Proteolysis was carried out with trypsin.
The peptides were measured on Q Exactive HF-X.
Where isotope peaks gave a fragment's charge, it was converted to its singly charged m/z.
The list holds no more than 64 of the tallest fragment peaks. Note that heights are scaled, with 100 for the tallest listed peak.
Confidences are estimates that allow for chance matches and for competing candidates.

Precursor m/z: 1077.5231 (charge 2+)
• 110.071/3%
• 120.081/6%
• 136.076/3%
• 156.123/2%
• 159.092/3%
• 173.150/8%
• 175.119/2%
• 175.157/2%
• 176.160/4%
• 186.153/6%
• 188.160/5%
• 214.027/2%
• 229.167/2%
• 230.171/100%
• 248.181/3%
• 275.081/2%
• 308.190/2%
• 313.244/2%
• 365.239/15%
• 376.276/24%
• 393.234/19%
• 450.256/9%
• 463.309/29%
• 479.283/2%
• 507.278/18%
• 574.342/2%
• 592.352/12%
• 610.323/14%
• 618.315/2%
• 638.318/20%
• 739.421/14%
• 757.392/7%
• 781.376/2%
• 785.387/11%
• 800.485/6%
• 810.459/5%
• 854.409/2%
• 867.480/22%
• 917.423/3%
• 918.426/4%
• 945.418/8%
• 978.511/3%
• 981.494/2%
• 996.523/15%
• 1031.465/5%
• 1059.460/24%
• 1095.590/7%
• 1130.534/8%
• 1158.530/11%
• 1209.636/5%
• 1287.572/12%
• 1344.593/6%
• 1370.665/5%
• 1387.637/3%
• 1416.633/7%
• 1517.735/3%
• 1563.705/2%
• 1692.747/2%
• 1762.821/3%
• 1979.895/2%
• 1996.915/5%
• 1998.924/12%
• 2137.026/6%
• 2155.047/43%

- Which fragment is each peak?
  m/z 376.276: y1
m/z 463.309: y2
m/z 592.352: y3
m/z 739.421: y4
m/z 810.459: y5
m/z 867.480: y6
m/z 996.523: y7
m/z 1095.590: y8
m/z 1209.636: y9
m/z 393.234: b1
m/z 450.256: b2
m/z 507.278: b3
m/z 638.318: b4
m/z 785.387: b5
m/z 945.418: b6
m/z 1059.460: b7
m/z 1158.530: b8
m/z 1287.572: b9
m/z 1344.593: b10
m/z 574.342: y3-H2O
m/z 978.511: y7-H2O
m/z 365.239: a1
m/z 479.283: a3
m/z 610.323: a4
m/z 757.392: a5
m/z 917.423: a6
m/z 1031.465: a7
m/z 1130.534: a8
m/z 275.081: C[Carbamidomethyl]N internal
m/z 120.081: imm F
m/z 136.076: imm Y
m/z 230.171: intact tag

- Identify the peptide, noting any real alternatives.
  [TMT6plex]-YGGMFC[Carbamidomethyl]NVEGAFESK[TMT6plex] (0.99)